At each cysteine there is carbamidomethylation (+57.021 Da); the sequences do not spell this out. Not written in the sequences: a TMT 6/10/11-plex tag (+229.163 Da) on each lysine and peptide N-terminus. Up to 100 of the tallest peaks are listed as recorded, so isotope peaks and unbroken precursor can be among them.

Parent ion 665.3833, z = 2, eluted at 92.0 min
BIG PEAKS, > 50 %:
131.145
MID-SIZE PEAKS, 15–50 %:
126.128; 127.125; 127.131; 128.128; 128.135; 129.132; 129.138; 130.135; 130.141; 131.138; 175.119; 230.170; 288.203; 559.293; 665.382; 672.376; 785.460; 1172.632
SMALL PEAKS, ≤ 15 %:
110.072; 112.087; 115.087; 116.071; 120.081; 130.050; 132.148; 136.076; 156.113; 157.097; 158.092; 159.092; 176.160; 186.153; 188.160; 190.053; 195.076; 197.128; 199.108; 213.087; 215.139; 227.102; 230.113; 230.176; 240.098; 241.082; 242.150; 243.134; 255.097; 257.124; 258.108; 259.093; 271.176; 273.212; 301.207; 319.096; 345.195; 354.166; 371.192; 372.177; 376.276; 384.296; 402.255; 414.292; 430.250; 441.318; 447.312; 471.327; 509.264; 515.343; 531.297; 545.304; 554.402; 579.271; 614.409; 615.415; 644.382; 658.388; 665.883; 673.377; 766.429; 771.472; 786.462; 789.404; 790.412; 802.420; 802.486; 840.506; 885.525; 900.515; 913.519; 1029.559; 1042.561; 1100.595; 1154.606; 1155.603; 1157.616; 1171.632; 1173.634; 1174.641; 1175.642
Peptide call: AEELLQELR
Reliability: very strong, 99%
Mods: only the fixed ones | Formula: C55[13C]4H101N14[15N]O19 | Mass error: +1.3 ppm | Matched intensity: 70% | Cleavages seen: 8 of 8 | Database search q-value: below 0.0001 | Taxon: Homo sapiens | Order taken from the database: none
Explained peaks:
mz,ion
112.087,imm(R-NH3)
126.128,tag reporter
127.125,tag reporter
127.131,tag reporter
128.128,tag reporter
128.135,tag reporter
129.132,tag reporter
129.138,tag reporter
130.135,tag reporter
130.141,tag reporter
131.138,tag reporter
131.145,tag reporter
132.148,tag reporter 13C
158.092,y1-NH3
175.119,y1
230.170,cleaved tag
271.176,y2-NH3
273.212,a1
288.203,y2
301.207,b1
354.166,int. EEL-H2O
371.192,int. LQE
372.177,int. EEL
402.255,a2
430.250,b2
531.297,a3
545.304,y4
559.293,b3
644.382,a4
658.388,y5
665.382,precursor^2
665.883,precursor^2 13C
672.376,b4
673.377,b4 13C
771.472,y6
785.460,b5
786.462,b5 13C
885.525,a6
900.515,y7
913.519,b6
1029.559,y8
1042.561,b7

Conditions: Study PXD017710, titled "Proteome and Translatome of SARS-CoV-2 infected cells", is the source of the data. This sample is of Homo sapiens origin. Recorded for this sample: run type: fraction series; material: cells; fraction: 3. Cleavage enzyme: trypsin. The instrument was Q Exactive HF, and the fragmentation method was HCD.